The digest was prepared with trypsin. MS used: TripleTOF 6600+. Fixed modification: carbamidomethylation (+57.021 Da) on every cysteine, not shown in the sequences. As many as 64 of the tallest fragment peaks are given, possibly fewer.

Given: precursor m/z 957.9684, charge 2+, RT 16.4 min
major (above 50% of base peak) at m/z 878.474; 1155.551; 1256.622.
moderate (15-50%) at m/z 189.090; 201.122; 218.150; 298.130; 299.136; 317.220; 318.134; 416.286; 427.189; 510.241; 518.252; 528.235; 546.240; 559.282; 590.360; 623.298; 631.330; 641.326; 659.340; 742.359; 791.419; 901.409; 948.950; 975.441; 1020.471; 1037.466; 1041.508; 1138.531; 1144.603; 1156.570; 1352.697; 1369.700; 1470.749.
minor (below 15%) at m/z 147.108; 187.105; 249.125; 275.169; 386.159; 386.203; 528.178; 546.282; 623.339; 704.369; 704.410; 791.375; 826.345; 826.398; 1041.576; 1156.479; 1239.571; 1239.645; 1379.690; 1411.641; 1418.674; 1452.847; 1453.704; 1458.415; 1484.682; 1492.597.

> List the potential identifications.
EVSETLTNYSSNSSVVAK (confidence 99%)

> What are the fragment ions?
y2 +AK (218.150), y3 +V (317.220), y4 +V (416.286), y6 +SS (590.360), y8 +SN (791.419), y9 +S (878.474), y10 +Y (1041.508), y11 +N (1155.551), y12 +T (1256.622), y13 +L (1369.700), y14 +T (1470.749), b5 (546.240), b9 (1037.466), y11-NH3 (1138.531), y12-NH3 (1239.571), y14-NH3 (1453.704), b4-H2O (427.189), b5-H2O (528.235), b6-H2O (641.326), b7-H2O (742.359), b9-NH3 (1020.471), a2 (201.122), prec-H2O^2+ (948.950)

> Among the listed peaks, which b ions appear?
b5 and b9.